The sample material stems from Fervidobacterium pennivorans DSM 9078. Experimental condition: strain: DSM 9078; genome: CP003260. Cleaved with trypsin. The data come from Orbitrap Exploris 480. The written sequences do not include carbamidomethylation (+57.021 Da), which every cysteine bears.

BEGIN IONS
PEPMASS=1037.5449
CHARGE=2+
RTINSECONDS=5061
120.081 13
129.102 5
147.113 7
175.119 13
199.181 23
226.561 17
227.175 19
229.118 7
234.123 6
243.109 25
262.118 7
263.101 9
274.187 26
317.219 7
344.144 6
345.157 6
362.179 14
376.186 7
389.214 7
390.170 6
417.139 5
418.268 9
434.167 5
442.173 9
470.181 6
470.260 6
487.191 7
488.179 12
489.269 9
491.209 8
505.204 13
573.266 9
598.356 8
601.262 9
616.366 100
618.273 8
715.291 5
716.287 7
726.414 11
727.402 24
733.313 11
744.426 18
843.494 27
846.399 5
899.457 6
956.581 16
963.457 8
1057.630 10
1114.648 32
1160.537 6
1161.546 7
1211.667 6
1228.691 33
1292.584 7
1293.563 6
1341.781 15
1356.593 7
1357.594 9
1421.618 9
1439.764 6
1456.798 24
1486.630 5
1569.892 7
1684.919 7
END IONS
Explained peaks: 147.113 -> y1 | 317.219 -> y3 | 418.268 -> y4 | 616.366 -> y6 | 744.426 -> y7 | 843.494 -> y8 | 956.581 -> y9 | 1057.630 -> y10 | 1114.648 -> y11 | 1228.691 -> y12 | 1341.781 -> y13 | 1456.798 -> y14 | 1569.892 -> y15 | 1684.919 -> y16 | 243.109 -> b3 | 505.204 -> b5 | 733.313 -> b7 | 846.399 -> b8 | 129.102 -> y1-H2O | 598.356 -> y6-H2O | 726.414 -> y7-H2O | 727.402 -> y7-NH3 | 1211.667 -> y12-NH3 | 1439.764 -> y14-NH3 | 487.191 -> b5-H2O | 488.179 -> b5-NH3 | 601.262 -> b6-NH3 | 716.287 -> b7-NH3 | 229.118 -> DL internal | 234.123 -> NF-CO internal | 262.118 -> NF internal | 263.101 -> FD internal | 344.144 -> DLD internal | 376.186 -> FDL internal | 434.167 -> GNFD internal | 470.260 -> PTTGL internal | 120.081 -> imm. F
Leading candidate: AGNFDLDLNGTIVQPTTGLK
Confidence: near certain
PTMs: none; Elemental formula: C91H148N24O31; Calculated monoisotopic mass: 2073.0742 Da; Precursor error: +0.5 ppm; Explained intensity: 67%; Backbone bonds with an ion: 15 of 19; Order taken from the database: A1-N3, P15-T16, G18-L19